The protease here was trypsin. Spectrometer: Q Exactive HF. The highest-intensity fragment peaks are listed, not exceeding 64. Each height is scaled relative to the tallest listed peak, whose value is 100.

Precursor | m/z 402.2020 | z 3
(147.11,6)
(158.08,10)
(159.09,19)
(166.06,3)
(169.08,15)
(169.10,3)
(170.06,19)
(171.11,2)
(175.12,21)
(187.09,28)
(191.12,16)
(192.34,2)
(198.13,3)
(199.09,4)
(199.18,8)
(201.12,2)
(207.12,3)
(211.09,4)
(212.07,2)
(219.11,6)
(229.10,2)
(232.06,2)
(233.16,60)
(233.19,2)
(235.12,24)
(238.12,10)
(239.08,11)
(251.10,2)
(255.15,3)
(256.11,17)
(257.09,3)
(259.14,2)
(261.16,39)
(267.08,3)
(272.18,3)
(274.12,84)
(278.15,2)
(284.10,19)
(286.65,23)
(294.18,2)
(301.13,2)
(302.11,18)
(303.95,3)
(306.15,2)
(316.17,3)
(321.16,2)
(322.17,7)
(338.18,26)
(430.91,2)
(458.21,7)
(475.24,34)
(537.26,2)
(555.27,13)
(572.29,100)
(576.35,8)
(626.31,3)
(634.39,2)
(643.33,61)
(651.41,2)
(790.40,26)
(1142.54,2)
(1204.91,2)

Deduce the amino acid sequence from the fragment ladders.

For precursor m/z 402.2020 and charge 3+: neutral mass 1203.584 Da.

Starting from water plus a proton (19.018), the y series reads from the C-terminus:
y1 175.12: +156.10 = R
y2 338.18: +163.06 = Y
y3 475.24: +137.06 = H
y4 572.29: +97.05 = P
y5 643.33: +71.04 = A
y6 790.40: +147.07 = F
Mass difference, last y ion to MH+: 414.19 = a stretch that the mass alone does not identify

Result: (414.19 Da)FAPHYR, incomplete where a mass is shown.

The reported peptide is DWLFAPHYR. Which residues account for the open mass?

414.19: DWL, 414.190 by calculation
The whole peptide comes to 1203.583 Da, against 1203.584 measured.

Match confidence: 99%
Peak annotations: W immonium at 159.09; AP internal at 169.10; y1 at 175.12; FA-CO internal at 191.12; PH-CO internal at 207.12; FA internal at 219.11; LF-CO internal at 233.16; PH internal at 235.12; y3++ at 238.12; LF internal at 261.16; a2 at 274.12; b2-H2O at 284.10; y4++ at 286.65; HY internal at 301.13; b2 at 302.11; FAP internal at 316.17; y2-NH3 at 321.16; y5++ at 322.17; y2 at 338.18; y3-NH3 at 458.21; y3 at 475.24; y4-NH3 at 555.27; y4 at 572.29; y5 at 643.33; y6 at 790.40